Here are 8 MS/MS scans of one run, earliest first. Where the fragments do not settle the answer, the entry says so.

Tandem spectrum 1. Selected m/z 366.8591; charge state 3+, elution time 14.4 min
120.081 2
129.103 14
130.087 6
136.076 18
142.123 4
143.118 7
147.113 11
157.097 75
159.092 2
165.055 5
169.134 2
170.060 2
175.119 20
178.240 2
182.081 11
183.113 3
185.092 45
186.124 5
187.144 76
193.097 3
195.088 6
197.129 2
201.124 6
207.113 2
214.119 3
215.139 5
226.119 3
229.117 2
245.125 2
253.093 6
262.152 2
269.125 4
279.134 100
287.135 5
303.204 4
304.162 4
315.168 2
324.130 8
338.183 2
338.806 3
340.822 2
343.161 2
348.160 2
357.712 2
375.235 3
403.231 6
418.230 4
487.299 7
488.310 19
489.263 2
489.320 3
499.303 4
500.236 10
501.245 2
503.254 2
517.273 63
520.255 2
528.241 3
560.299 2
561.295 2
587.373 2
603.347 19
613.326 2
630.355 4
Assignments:
147.113  y1 +K
303.204  y3 +GV
418.230  y4 +D
489.263  y5 +A
560.299  y6 +A
195.088  b2 +GH
324.130  b3 +E
129.103  y1-H2O
130.087  y1-NH3
520.255  b5-H2O
Assignment: GHELTAADGVK via the M+1 peak
Confidence: probable
Intensity explained: 9% | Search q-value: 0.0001 | Residues the ladder does not order: G1-H2, L4-T5, G9-V10

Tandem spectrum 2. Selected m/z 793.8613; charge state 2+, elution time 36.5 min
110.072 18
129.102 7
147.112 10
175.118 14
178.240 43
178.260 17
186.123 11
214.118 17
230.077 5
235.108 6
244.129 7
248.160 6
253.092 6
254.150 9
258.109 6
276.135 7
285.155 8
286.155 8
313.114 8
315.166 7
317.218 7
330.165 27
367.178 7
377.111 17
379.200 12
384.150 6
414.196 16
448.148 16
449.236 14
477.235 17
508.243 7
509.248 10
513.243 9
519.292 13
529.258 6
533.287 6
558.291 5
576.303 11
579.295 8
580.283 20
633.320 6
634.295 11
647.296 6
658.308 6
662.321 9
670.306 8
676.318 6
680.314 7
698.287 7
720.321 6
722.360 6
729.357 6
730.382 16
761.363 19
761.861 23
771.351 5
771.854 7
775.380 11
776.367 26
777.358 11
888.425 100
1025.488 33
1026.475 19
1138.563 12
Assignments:
175.118  y1 +R
533.287  y4 +MVQ
662.321  y5 +E
888.425  y7 +PE
1025.488  y8 +H
513.243  y8++
1138.563  y9 +L
230.077  b2 +DN
377.111  b3 +M(+15.99)
448.148  b4 +A
698.287  b6 +LH
670.306  y11-NH3++
313.114  b3-CH4SO
384.150  b4-CH4SO
634.295  b6-CH4SO
110.072  H immonium
Assignment: DNM(+15.99)ALHPEEMVQR via the M+1 peak
Confidence: secure
Intensity explained: 34% | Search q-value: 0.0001 | Residues the ladder does not order: D1-N2, P7-E8, M10-Q12

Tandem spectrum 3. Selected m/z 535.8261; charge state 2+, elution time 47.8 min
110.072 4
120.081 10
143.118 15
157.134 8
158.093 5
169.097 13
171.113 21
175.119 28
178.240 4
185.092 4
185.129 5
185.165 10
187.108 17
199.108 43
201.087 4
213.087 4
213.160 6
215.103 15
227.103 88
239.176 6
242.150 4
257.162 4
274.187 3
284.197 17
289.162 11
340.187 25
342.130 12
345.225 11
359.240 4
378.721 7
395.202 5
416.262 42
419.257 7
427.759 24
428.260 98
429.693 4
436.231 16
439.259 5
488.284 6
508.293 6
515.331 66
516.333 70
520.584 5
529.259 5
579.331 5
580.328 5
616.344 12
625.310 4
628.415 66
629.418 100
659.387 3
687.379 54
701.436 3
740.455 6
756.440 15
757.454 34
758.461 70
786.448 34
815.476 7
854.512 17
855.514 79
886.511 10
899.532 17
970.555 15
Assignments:
175.119  y1 +R
359.240  y3 +LA
488.284  y4 +E
616.344  y5 +Q
687.379  y6 +A
786.448  y7 +V
899.532  y8 +L
171.113  b2 +VA
284.197  b3 +L
158.093  y1-NH3
143.118  a2
Assignment: VALVAQELAR via the M+1 peak
Confidence: secure
Intensity explained: 16% | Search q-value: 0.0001 | Residues the ladder does not order: V1-A2, L8-A9

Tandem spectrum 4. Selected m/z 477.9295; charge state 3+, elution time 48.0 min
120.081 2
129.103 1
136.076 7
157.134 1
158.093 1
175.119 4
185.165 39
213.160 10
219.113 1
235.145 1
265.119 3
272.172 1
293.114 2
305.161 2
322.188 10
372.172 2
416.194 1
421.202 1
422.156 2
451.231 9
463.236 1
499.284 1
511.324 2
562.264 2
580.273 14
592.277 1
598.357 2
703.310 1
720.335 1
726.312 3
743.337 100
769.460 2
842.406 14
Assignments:
463.236  y4
592.277  y5 +E
720.335  y6 +Q
499.284  b4
598.357  b5 +V
129.103  y1-H2O
703.310  y6-NH3
Assignment: KLEQVLQEMGQK via the M+1 peak
Confidence: probable
Intensity explained: 4% | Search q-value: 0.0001 | Residues the ladder does not order: K1-Q4, M9-K12

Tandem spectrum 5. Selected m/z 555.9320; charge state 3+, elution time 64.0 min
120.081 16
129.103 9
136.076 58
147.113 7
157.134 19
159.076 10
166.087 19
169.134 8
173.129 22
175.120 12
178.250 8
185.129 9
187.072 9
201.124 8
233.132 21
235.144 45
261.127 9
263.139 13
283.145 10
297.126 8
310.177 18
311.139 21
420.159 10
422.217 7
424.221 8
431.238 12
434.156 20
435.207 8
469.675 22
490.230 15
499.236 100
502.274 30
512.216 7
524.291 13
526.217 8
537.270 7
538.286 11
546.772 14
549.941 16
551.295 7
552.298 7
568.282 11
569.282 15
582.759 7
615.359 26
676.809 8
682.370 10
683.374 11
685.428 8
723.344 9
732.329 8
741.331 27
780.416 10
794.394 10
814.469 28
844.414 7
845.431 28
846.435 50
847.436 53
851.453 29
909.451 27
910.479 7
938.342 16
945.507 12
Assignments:
175.120  y1 +R
431.238  y4 +ANA
502.274  y5 +A
615.359  y6 +L
676.809  y12++
741.331  y13++ +E
185.129  b2 +AL
938.342  b8
732.329  y13-H2O++
157.134  a2
Assignment: ALEEEQEAILAANAR + a calcium ion in place of two protons (+37.947 Da) (site open)
Confidence: probable

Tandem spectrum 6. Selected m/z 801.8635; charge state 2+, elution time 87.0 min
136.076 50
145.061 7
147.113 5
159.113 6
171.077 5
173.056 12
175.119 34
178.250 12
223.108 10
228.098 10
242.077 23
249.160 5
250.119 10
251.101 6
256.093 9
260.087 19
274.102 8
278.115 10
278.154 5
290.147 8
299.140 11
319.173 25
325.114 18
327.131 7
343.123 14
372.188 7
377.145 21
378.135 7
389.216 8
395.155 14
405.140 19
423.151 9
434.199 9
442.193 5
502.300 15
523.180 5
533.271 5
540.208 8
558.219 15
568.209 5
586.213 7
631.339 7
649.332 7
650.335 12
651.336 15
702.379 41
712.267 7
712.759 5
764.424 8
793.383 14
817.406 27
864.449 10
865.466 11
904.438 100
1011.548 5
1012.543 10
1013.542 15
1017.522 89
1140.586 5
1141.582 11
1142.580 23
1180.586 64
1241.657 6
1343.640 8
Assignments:
175.119  y1 +R
290.147  y2 +D
389.216  y3 +V
502.300  y4 +L
631.339  y5 +E
702.379  y6 +A
817.406  y7 +D
904.438  y8 +S
1017.522  y9 +L
1180.586  y10 +Y
1343.640  y11 +Y
173.056  b2 +N(+0.98)G
260.087  b3 +S
423.151  b4 +Y
586.213  b5 +Y
372.188  y3-NH3
242.077  b3-H2O
405.140  b4-H2O
568.209  b5-H2O
145.061  a2
395.155  a4
558.219  a5
223.108  SY-CO internal
251.101  SY internal
256.093  SDA-H2O internal
274.102  SDA internal
136.076  Y immonium
Assignment: N(+0.98)GSYYLSDAELVDR
Confidence: probable
Intensity explained: 63% | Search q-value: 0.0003 | Residues the ladder does not order: N1-G2

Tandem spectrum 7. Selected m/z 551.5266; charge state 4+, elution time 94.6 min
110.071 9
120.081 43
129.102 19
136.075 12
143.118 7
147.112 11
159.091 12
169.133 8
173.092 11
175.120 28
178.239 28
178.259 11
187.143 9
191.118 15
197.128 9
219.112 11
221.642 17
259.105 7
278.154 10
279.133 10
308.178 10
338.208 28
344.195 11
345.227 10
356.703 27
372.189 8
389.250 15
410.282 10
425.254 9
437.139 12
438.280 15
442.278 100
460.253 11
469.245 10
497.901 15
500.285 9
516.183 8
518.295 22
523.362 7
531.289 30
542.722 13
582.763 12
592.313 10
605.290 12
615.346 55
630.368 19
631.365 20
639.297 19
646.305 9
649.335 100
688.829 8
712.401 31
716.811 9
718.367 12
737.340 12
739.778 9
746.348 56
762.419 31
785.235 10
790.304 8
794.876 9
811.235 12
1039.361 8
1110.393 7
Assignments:
175.120  y1 +R
389.250  y3 +TL
518.295  y4 +E
615.346  y5 +P
308.178  y5++
712.401  y6 +P
356.703  y6++
582.763  b10++
639.297  b11++ +L
688.829  b12++ +V
746.348  b13++ +D
794.876  b14++ +P
500.285  y4-H2O
737.340  b13-H2O++
173.092  a2
Assignment: AEKPITELEDLVDPPETLR plus a calcium ion in place of two protons (+37.947 Da), site not determined
Confidence: uncertain

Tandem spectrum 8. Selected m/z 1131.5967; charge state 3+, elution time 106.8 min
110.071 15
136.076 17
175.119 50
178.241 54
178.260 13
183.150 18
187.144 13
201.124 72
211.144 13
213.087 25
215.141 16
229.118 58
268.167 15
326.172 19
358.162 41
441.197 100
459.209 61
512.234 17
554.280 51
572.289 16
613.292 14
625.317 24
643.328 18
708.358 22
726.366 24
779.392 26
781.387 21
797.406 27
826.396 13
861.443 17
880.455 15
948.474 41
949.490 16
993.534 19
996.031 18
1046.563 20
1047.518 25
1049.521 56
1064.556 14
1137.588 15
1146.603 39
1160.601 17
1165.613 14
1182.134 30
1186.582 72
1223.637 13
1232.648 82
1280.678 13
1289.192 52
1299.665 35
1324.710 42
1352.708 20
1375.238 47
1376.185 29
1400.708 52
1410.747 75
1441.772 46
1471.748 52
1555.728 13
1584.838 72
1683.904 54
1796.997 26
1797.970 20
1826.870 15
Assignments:
175.119  y1 +R
861.443  y8
948.474  y9 +S
1049.521  y10 +T
1186.582  y11 +H
1299.665  y12 +L
1400.708  y13 +T
1471.748  y14 +A
1584.838  y15 +L
1683.904  y16 +V
1796.997  y17 +L
996.031  y19++ +GH
1046.563  y20++ +T
1146.603  y22++ +AE
1182.134  y23++ +A
1232.648  y24++ +T
1289.192  y25++ +I
1324.710  y26++ +A
1375.238  y27++ +T
1410.747  y28++ +A
229.118  b2 +DL
358.162  b3 +E
459.209  b4 +T
572.289  b5 +I
643.328  b6 +A
1137.588  y22-H2O++
1223.637  y24-H2O++
1280.678  y25-NH3++
441.197  b4-H2O
554.280  b5-H2O
625.317  b6-H2O
726.366  b7-H2O
797.406  b8-H2O
201.124  a2
187.144  TI-CO internal
215.141  TI internal
110.071  H immonium
Assignment: DLETIATAITAAETGHLVLATLHTSSAVQSVDR via the M+1 peak
Confidence: secure
Intensity explained: 73% | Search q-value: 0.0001 | Residues the ladder does not order: D1-L2, A12-E13, G15-H16, S26-D32

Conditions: Sample: Moorella thermoacetica ATCC 39073. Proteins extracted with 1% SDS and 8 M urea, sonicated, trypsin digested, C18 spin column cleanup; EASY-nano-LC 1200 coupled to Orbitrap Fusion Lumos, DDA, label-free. Sample conditions: strain: ATCC 39073. The peptides result from digestion with trypsin. Instrument: Orbitrap Fusion Lumos; fragmentation: HCD.